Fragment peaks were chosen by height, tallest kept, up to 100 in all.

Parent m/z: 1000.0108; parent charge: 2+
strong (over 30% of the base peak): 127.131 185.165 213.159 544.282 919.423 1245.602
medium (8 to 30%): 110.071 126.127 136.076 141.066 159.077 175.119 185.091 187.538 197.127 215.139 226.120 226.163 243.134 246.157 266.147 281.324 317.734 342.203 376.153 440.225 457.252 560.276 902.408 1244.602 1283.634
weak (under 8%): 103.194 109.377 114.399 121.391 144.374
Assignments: y1 +R 175.119, y4 +PQG 457.252, y5 +S 544.282, y8 +PYD 919.423, y11 +PVE 1244.602, b2 +VL 213.159, b3 +E 342.203, y4-NH3 440.225, y8-NH3 902.408, a2 185.165, SP internal 185.091, VP internal 197.127, LE-CO internal 215.139, PQ internal 226.120, LE internal 243.134, imm. Y 136.076
Possible identities:
1. VLELGGSVPVEPYDSPQGR, 90%
Chemical formula: C88H139N23O30
Monoisotopic mass: 1998.0058 Da
Precursor mass error: +0.6 ppm
Intensity explained: 57%
Bonds covered: 7 of 18
Protein: VOC family protein (KCV87_26405, A0AA45L4B7)
Taxon: Actinosynnema pretiosum
Observed mass: 1998.007 Da

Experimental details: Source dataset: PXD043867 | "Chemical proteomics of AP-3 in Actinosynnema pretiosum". Species of origin: Actinosynnema pretiosum. Recorded for this sample: strain: ATCC 31280; material: mycelium cell lysate; genotype: wild type; extract: photoaffinity probe pull-down, streptavidin enrichment; tmt mix: dead-YNE control probe (126) and QG-YNE AP-3 probe (127). The proteins had been digested by trypsin. Instrument = Orbitrap Fusion Lumos; fragmentation = HCD.